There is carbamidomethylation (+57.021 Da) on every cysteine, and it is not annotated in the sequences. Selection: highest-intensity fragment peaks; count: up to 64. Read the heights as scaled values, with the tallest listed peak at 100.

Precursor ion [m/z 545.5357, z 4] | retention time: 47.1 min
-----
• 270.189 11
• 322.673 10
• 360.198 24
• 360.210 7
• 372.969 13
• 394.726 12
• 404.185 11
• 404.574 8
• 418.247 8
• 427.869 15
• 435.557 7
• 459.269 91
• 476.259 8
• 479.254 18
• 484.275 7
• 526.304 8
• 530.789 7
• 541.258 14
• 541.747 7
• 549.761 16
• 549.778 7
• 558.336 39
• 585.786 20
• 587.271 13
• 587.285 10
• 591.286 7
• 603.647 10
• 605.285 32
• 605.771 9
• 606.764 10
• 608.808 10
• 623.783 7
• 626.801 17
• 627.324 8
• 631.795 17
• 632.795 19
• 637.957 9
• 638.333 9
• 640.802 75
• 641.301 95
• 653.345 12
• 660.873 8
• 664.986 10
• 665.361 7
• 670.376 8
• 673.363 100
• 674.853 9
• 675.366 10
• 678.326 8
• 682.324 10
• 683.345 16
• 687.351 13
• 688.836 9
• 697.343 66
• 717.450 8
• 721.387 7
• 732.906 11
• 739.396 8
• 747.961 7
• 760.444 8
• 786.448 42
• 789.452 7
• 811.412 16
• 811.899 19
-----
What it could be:
- KAM(+15.99)KGFGTDEQAIIDVVANR | 90%
Error: +1.6 ppm
Bond coverage: 8 of 19
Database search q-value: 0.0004
From protein: Annexin A7 (ANXA7, P20072)
Taxon: Bos taurus
Order taken from the database: K1-E10, A18-R20
Peak annotations:
360.198: y3
459.269: y4
541.258: b10++
558.336: y5
605.285: b11++
631.795: b12-H2O++
640.802: b12++
641.301: b12++ isotope
673.363: y6
688.836: b13-NH3++
697.343: b13++
786.448: y7

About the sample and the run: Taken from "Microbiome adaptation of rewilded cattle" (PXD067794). Source organism: Bos taurus. Experimental condition: material: feces; setting: rewilded free-ranging herd, forest and coastal foraging; extract: microbial cell protein, in-gel tryptic digest. The peptides come from proteins digested with trypsin. Data were collected on timsTOF Pro.